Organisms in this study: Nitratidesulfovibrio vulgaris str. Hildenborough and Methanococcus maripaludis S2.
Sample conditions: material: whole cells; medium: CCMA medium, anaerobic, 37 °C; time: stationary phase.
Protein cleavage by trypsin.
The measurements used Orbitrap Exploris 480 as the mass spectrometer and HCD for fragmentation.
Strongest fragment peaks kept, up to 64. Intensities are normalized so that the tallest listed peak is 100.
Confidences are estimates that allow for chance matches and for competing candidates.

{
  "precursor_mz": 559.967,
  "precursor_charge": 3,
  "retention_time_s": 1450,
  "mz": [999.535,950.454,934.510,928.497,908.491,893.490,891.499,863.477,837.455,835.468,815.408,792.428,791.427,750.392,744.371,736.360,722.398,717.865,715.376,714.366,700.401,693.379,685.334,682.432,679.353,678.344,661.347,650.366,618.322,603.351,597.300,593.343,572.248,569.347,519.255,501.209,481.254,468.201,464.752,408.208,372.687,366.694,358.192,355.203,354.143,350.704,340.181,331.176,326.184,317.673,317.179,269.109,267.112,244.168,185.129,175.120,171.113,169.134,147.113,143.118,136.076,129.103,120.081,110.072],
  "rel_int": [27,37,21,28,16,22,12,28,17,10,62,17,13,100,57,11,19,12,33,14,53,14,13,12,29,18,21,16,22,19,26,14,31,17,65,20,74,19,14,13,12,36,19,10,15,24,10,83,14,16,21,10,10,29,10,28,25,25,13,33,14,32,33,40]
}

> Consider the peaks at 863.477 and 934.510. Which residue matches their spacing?
For a gap of 71.033, the match is alanine (A), with residue mass 71.037.

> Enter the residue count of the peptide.
The peptide is 15 residues long.

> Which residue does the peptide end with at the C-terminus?
K = lysine.

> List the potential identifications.
* (pyro)-QRVNPTALAFSHEPK 99%

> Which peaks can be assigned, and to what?
110.072: immonium H | 120.081: immonium F | 129.103: y1-H2O | 147.113: y1 | 185.129: internal AL | 244.168: y2 | 267.112: internal HE | 331.176: b6-H2O^2+ | 340.181: b6^2+ | 354.143: internal SHE | 355.203: y3-H2O | 366.694: b7-H2O^2+ | 372.687: y6^2+ | 408.208: y7^2+ | 464.752: y8^2+ | 481.254: b4 | 501.209: internal FSHE | 597.300: y5 | 661.347: b6-H2O | 679.353: b6 | 717.865: b13^2+ | 722.398: a7 | 744.371: y6 | 750.392: b7 | 815.408: y7 | 863.477: b8 | 928.497: y8 | 934.510: b9 | 999.535: y9
Probable second peptide in the scan: HMQAPLIVVDKSTVPVGTADR [z=4] - 175.120: y1 | 269.109: b2 | 468.201: b4 | 519.255: y5 | 618.322: y6 | 678.344: b6 | 715.376: y7 | 791.427: b7